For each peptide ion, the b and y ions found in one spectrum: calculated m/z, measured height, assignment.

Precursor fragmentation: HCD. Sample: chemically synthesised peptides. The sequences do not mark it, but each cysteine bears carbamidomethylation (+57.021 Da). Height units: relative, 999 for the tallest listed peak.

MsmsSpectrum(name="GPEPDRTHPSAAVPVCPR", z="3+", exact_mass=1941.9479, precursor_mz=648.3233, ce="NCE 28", masses=[155.081,284.124,314.665,432.202,445.709,494.236,527.279,531.271,537.752,573.270,608.789,628.324,658.323,724.383,727.392,798.429,830.423,869.466,890.411,894.944,956.498,1053.551,1216.571,1315.639], heights=[70,50,130,30,120,60,210,20,160,210,629,999,400,50,120,140,310,110,500,60,90,80,20,40], assignment=["b2","b3","y5^2","y3","b8^2","b9^2","y10^2","y4","b10^2","b11^2","b12^2","y5","b13^2","y13^2","y6","y7","y15^2","y8","b8","y16^2","y9","y10","b12","b13"])

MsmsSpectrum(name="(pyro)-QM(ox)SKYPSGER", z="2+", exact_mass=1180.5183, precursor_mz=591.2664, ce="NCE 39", masses=[175.119,259.075,273.138,346.107,361.183,448.215,474.202,545.268,637.265,708.331,836.426,923.458], heights=[100,60,20,20,40,60,10,999,30,320,20,30], assignment=["y1","b2","y5^2","b3","y3","y4","b4","y5","b5","y6","y7","y8"])

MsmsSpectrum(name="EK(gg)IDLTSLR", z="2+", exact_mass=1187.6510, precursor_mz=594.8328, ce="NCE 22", masses=[175.119,288.203,372.188,375.235,476.283,485.272,530.311,589.367,600.299,704.394,713.383,814.430,817.478], heights=[110,60,320,220,410,210,110,300,50,859,50,40,999], assignment=["y1","y2","b2","y3","y4","b3","y8^2","y5","b4","y6","b5","b6","y7"])

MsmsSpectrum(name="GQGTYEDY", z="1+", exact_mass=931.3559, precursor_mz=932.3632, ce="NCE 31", masses=[182.081,186.087,243.109,297.108,344.156,426.151,507.220,589.214], heights=[513,999,402,819,361,264,111,194], assignment=["y1","b2","b3","y2","b4","y3","b5","y4"])

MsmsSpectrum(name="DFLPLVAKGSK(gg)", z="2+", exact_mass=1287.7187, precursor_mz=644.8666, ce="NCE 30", masses=[261.156,263.103,348.188,376.187,457.277,473.239,513.819,533.304,586.324,604.341,685.392,703.410,816.494,913.547,1026.631], heights=[10,509,20,50,549,10,150,40,20,130,20,150,80,999,40], assignment=["y1","b2","y2","b3","y8^2","b4","y9^2","y4","b5","y5","b6","y6","y7","y8","y9"])